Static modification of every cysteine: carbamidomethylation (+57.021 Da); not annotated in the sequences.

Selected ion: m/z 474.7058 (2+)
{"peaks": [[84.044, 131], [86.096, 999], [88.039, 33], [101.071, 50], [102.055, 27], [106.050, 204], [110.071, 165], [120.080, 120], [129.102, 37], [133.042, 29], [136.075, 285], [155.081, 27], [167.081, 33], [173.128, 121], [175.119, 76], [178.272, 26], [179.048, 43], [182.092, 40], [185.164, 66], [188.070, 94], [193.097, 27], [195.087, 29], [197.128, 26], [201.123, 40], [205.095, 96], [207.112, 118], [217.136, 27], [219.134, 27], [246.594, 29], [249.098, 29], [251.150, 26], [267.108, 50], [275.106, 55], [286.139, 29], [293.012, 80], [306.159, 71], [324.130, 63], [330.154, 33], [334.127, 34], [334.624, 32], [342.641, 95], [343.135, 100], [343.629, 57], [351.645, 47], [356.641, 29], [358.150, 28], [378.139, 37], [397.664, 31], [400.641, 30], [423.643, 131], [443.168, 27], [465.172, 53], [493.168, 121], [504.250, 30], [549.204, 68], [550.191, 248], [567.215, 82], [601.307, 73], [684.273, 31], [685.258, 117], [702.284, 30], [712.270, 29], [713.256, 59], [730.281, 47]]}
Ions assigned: 106.050 y1 +S | 219.134 y2 +I | 567.215 b5 | 730.281 b6 +Y | 88.039 y1-H2O | 201.123 y2-H2O | 493.168 b4-NH3 | 246.594 b4-H2O++ | 549.204 b5-H2O | 550.191 b5-NH3 | 275.106 b5-H2O++ | 712.270 b6-H2O | 713.256 b6-NH3 | 356.641 b6-H2O++ | 101.071 a1 | 702.284 a6 | 195.087 internal HG | 249.098 internal EH-H2O | 267.108 internal EH | 324.130 internal EHG | 358.150 internal HGY | 84.044 immonium E-H2O | 86.096 immonium L/I | 102.055 immonium E | 110.071 immonium H | 136.075 immonium Y
Assignment: QDEHGYIS
Assignment confidence: 40%

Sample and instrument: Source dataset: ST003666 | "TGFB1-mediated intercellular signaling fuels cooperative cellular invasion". The sample is from Homo sapiens. Recorded for this sample: material: conditioned medium; strain: leader subpopulation. Cleavage enzyme: trypsin. The mass spectrometer used was Thermo Orbitrap Fusion Lumos Tribrid, with HCD as the fragmentation method.